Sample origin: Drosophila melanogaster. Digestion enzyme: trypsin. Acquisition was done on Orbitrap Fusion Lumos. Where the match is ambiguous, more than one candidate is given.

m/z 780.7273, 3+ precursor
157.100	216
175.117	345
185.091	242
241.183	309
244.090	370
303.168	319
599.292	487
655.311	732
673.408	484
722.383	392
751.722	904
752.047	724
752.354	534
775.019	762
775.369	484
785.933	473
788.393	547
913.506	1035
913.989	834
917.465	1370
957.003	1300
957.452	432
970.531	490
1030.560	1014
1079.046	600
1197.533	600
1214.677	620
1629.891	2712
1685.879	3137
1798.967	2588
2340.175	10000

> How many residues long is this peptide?
20 residues long.

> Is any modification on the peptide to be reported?
No.

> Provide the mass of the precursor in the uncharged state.
The neutral mass is 2339.160 Da, from (m/z − 1.00728) × 3.

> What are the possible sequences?
SPDQNIDQLDALLEDLKQER (99%)

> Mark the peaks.
2340.175 p | 1685.879 y14 | 1798.967 y15 | 917.465 y7 | 957.003 y16^2 | 1030.560 y8 | 751.722 y19^3 | 655.311 b6 | 1214.677 y10 | 1197.533 b11 | 673.408 y5 | 785.933 y13^2 | 175.117 y1 | 185.091 b2 | 157.100 a2